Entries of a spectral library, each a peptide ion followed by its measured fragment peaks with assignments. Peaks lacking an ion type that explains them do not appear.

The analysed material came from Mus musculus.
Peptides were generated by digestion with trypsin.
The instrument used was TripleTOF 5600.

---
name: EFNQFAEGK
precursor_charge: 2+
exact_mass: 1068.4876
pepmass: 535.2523
peakList:
  129.1022: 275  # y(1)-H2O
  204.1382: 183  # y(2)
  333.1821: 362  # y(3)
  373.1465: 362  # b(3)-H2O
  404.2063: 999  # y(4)
  501.2089: 358  # b(4)-H2O
  526.2501: 387  # precursor-H2O 2+
  551.2900: 820  # y(5)
  662.3104: 492  # y(6)-NH3
  679.3425: 454  # y(6)
  793.3890: 912  # y(7)
Chance of being right: 99%

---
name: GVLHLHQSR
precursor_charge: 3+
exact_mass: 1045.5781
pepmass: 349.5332
peakList:
  251.1465: 225  # internal LH
  262.1495: 152  # y(2)
  373.1808: 158  # y(3)-NH3
  389.2146: 225  # y(6) 2+
  445.7480: 999  # y(7) 2+
  527.2733: 225  # y(4)
  640.3472: 773  # y(5)
Chance of being right: 99%

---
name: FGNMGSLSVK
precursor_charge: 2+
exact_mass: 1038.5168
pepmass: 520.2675
peakList:
  319.1414: 488  # b(3)
  511.7566: 673  # precursor-NH3 2+
  590.3417: 858  # y(6)
  721.3929: 999  # y(7)
  835.4336: 614  # y(8)
  875.4432: 245  # y(9)-NH3
  892.4519: 983  # y(9)
  893.4056: 119  # b(9)
Chance of being right: 95%